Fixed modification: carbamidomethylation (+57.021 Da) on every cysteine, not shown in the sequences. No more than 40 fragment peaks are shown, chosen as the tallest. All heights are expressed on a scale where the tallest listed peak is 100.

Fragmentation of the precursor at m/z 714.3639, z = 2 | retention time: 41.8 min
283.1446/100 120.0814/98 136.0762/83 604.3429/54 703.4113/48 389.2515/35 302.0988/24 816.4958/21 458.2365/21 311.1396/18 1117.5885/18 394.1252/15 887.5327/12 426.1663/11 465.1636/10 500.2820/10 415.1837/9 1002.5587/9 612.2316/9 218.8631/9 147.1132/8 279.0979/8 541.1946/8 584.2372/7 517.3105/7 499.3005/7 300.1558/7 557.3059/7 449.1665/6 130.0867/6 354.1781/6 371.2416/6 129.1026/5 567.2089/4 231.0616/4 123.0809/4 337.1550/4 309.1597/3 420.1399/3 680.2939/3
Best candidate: FYDDAIVSQK[+114.0429]K, probability 0.99
PTMs: a diglycine remnant of ubiquitin on K10
Chemical formula: C64H98N16O21
Calculated monoisotopic mass: 1426.7092 Da
Precursor error: +2.8 ppm
Share of listed intensity explained: 94%
Backbone bonds with an ion: 9 of 10
Source protein: U5 small nuclear ribonucleoprotein 200 kDa helicase (SNRNP200, O75643)
Protein positions: 275-285
Protein's organism: Homo sapiens
Fragment ions:
imm F 120.0814
y1-H2O 129.1026
y1-NH3 130.0867
imm Y 136.0762
y1 147.1132
DD internal 231.0616
YD internal 279.0979
a2 283.1446
DAI internal 300.1558
DDA internal 302.0988
b2 311.1396
y2-H2O 371.2416
y2 389.2515
YDD internal 394.1252
DDAI internal 415.1837
b3 426.1663
SQK[+114.0429] internal 458.2365
YDDA internal 465.1636
y3-H2O 499.3005
y3-NH3 500.2820
y3 517.3105
b4 541.1946
VSQK[+114.0429] internal 557.3059
a5 584.2372
y4 604.3429
b5 612.2316
y5 703.4113
y6 816.4958
y7 887.5327
y8 1002.5587
y9 1117.5885

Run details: Species sampled: Homo sapiens. Recorded for this sample: strain: U2OS; material: cells; treatment: MG132 (proteasome inhibitor); dose: 10 µM; time: 4 h; medium: DMEM with 10% fetal bovine serum; extract: diGly (K-ε-GG) antibody enrichment; fraction: pool P2. The protease here was trypsin. Which instrument and fragmentation? Q Exactive and HCD.